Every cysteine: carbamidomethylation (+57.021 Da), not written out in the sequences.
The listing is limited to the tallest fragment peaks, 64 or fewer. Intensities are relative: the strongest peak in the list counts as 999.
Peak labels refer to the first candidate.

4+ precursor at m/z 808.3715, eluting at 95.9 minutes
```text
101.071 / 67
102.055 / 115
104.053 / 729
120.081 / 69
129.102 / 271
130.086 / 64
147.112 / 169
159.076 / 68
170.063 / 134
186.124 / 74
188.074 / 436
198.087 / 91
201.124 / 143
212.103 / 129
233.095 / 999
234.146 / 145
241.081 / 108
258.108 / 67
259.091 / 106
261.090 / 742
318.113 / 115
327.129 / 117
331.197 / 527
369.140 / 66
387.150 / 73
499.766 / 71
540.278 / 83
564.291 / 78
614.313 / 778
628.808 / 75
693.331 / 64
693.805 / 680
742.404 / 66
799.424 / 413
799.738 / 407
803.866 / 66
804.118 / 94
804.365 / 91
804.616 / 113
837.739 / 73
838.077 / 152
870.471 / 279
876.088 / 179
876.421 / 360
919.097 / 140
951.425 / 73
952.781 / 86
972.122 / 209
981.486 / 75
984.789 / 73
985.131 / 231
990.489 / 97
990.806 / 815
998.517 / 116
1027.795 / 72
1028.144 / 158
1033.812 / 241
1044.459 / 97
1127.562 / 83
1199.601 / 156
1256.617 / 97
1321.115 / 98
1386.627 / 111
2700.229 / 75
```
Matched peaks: y1 +K 147.11; y2 +S 234.15; y3 +P 331.20; y6 +PGE 614.31; y7 +K 742.40; y8 +G 799.42; y9 +A 870.47; y10 +Q 998.52; y10++ 499.77; y11 +E 1127.56; y11++ 564.29; y12 +E 1256.62; y12++ 628.81; y13++ +E 693.33; y17++ 951.43; y21+++ 799.74; y22+++ +D 838.08; y23+++ +N 876.09; y24+++ +E 919.10; y25+++ +T 952.78; y27+++ +GG 990.81; y28+++ +E 1033.81; b2 +ME 261.09; b3 +G 318.11; y1-H2O 129.10; y1-NH3 130.09; y10-NH3 981.49; a2 233.10; p-H2O++++ 803.87; p-NH3++++ 804.12; int(GT) 159.08; int(GK) 186.12; int(EQ(+0.98)-H2O) 241.08; int(EQ) 258.11; int(EQ(+0.98)) 259.09; int(EEQ-H2O) 369.14; int(EEQ) 387.15; imm Q 101.07; imm E 102.06; imm M 104.05; p-NH3++++ M+1 804.37; p-NH3++++ M+2 804.62; y23+++ M+1 876.42
Putative IDs:
1. MEGGTENDLRILEQ(+0.98)EEEEEQAGKPGEPSK, about even, 55%
2. MEGGTEN(+0.98)DLRILEQEEEEEQAGKPGEPSK, about even, 40%
Protein: Serrate RNA effector molecule homolog (SRRT, Q9BXP5); Residues: 257-285; Species: Homo sapiens; Measured neutral mass: 3229.457 Da

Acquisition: The sample analysed here came from Homo sapiens. The sample: method: Q Exactive, LC-MS/MS. The peptides result from digestion with trypsin. Method used for fragmentation: HCD.